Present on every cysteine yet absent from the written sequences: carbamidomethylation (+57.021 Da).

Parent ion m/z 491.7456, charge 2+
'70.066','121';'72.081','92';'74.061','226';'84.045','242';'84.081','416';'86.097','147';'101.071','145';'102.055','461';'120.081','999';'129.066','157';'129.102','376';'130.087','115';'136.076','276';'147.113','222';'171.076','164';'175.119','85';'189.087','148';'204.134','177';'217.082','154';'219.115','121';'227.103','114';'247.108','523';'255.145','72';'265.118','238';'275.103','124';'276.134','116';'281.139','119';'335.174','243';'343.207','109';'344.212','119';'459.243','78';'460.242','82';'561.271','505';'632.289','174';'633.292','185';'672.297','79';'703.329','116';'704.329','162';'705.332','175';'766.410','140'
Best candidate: TDGGQYTLK (0.90)
Precursor error: -0.1 ppm
Share of listed intensity explained: 33%
Bond coverage: 2 of 8
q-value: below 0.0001
Measured neutral mass: 981.477 Da
Residues whose order the peaks leave open: T1-D2, G3-L8
Interpreted peaks: a1 at 74.06 | immonium Q-17 at 84.05 | immonium K-17 at 84.08 | immonium L/I at 86.10 | immonium Q at 101.07 | y1-18 at 129.10 | y1-17 at 130.09 | immonium Y at 136.08 | y1 at 147.11 | a2 at 189.09 | b2 at 217.08 | y3-17 at 344.21 | y7 at 766.41

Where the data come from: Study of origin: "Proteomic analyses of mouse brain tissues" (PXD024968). This sample is of Mus musculus origin. Peptides were produced with trypsin as the protease. The instrument in this experiment was Q Exactive HF; ions were fragmented by HCD.